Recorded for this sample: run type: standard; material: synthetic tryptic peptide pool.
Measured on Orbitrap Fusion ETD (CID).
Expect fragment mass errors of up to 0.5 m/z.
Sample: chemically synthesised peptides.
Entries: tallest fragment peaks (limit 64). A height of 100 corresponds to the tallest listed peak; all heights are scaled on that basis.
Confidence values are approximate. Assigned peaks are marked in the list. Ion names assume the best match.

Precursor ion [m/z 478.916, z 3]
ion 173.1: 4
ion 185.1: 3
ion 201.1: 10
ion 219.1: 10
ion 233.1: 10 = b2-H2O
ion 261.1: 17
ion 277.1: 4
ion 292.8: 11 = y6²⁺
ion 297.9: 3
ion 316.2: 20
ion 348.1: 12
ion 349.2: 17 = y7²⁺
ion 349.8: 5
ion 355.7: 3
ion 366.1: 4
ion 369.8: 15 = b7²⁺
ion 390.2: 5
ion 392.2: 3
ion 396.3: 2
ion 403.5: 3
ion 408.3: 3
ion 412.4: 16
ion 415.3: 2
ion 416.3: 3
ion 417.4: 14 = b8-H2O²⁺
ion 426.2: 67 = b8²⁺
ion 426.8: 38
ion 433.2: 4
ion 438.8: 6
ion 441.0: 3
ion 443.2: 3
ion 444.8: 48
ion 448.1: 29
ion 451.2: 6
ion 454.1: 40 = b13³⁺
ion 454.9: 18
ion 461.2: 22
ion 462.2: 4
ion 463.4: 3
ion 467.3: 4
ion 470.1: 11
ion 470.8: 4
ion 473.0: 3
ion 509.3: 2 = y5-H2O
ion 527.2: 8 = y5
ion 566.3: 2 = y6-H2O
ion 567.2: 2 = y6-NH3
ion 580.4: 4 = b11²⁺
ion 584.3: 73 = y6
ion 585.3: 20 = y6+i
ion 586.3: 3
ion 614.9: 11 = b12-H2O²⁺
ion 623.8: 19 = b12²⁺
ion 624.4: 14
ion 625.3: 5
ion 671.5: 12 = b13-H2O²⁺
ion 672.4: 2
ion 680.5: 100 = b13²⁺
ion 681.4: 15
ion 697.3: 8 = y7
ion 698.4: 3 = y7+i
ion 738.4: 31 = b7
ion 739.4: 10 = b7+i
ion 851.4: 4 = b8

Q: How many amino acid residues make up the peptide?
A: Length: 14 residues.

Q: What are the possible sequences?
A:
1. LHTASDLLGNHSLG (confident)